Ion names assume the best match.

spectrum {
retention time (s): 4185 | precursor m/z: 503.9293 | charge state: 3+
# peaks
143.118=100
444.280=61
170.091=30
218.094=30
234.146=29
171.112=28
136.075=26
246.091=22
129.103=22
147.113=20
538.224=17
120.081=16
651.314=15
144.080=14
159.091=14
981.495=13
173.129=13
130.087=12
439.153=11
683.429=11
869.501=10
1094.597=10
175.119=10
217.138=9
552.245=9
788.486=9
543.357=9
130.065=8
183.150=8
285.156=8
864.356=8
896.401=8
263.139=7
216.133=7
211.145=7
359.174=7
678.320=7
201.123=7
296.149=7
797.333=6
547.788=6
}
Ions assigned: y1 147.113; y2 234.146; y4 444.280; y5 543.357; y9 981.495; y10 1094.597; y10^2 547.788; b2 171.112; b3 285.156; y1-H2O 129.103; y1-NH3 130.087; y2-H2O 216.133; a2 143.118; int. LS-CO 173.129; int. PL-CO 183.150; int. LS 201.123; int. PL 211.145; int. NM-CO 218.094; int. NM 246.091; int. NML 359.174
Candidate: AVNMLDADHVPLSK
Confidence in the match: 99%
Runners-up: none close
PTMs: none; Molecular formula: C65H108N18O21S; Calculated mass: 1508.7657 Da; Precursor mass error: +0.2 ppm; Explained intensity: 62%; Cleavages seen: 8 of 13; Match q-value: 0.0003; Source protein: Plakophilin-2 (Pkp2, F1M7L9); Protein positions: 325-338

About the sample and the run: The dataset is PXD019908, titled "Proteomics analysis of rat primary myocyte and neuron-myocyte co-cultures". The sample material stems from Rattus norvegicus. Sample conditions: material: neonatal cardiomyocyte and sympathetic neuron co-culture cells; treatment: co-culture with sympathetic stellate neurons. Digestion: trypsin. The data come from Q Exactive.